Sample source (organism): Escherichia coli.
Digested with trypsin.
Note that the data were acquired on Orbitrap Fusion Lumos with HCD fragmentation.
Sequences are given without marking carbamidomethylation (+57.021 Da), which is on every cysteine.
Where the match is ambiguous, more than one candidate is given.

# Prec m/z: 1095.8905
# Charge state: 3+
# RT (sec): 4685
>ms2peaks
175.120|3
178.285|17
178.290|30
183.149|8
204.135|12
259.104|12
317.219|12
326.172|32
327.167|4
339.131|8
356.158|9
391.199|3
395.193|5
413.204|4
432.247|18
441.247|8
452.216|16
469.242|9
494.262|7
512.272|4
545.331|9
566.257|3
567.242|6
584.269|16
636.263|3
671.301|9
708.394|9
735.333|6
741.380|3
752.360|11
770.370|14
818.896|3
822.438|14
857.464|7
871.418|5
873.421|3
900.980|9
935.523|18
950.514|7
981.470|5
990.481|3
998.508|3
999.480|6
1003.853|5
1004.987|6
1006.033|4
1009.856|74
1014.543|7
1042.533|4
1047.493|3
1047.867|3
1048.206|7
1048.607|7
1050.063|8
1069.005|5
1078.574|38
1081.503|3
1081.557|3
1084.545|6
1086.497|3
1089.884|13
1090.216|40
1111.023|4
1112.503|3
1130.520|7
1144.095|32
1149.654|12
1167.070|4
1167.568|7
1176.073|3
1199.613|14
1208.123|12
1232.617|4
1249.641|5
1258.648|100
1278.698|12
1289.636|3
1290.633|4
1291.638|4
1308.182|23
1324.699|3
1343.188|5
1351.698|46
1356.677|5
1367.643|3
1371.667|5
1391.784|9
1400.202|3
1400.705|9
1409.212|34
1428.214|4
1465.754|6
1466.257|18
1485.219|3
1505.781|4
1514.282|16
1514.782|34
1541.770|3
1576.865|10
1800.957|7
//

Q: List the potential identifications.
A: SGNPLDSVTQMGAQVSHGQLETILNYIDIGK, 0.99

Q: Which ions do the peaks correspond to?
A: 204.135 y(2), 317.219 y(3), 432.247 y(4), 545.331 y(5), 708.394 y(6), 822.438 y(7), 935.523 y(8), 1048.607 y(9), 1149.654 y(10), 1278.698 y(11), 1391.784 y(12), 1576.865 y(14), 857.464 y(15)^2, 1800.957 y(16), 900.980 y(16)^2, 950.514 y(17)^2, 1014.543 y(18)^2, 1050.063 y(19)^2, 1078.574 y(20)^2, 1144.095 y(21)^2, 1208.123 y(22)^2, 1258.648 y(23)^2, 1308.182 y(24)^2, 1351.698 y(25)^2, 1409.212 y(26)^2, 1465.754 y(27)^2, 1514.282 y(28)^2, 1009.856 y(28)^3, 1047.867 y(29)^3, 259.104 b(3), 356.158 b(4), 469.242 b(5), 584.269 b(6), 671.301 b(7), 770.370 b(8), 871.418 b(9), 999.480 b(10), 1130.520 b(11), 1069.005 b(21)^2, 1176.073 b(23)^2, 1232.617 b(24)^2, 1289.636 b(25)^2, 1485.219 b(28)^2, 1541.770 b(29)^2, 1006.033 y(18)-NH3^2, 1199.613 y(22)-NH3^2, 1249.641 y(23)-H2O^2, 1343.188 y(25)-NH3^2, 1400.202 y(26)-H2O^2, 1400.705 y(26)-NH3^2, 339.131 b(4)-NH3, 452.216 b(5)-NH3, 566.257 b(6)-H2O, 567.242 b(6)-NH3, 752.360 b(8)-H2O, 981.470 b(10)-H2O, 1112.503 b(11)-H2O, 1111.023 b(22)-NH3^2, 1167.070 b(23)-H2O^2, 1167.568 b(23)-NH3^2, 441.247 a(5), 1089.884 prec-H2O^3, 1090.216 prec-NH3^3, 326.172 int. PLD, 391.199 int. LNY, 413.204 int. PLDS, 512.272 int. PLDSV, 1048.206 y(29)^3 13C, 1466.257 y(27)^2 13C, 1514.782 y(28)^2 13C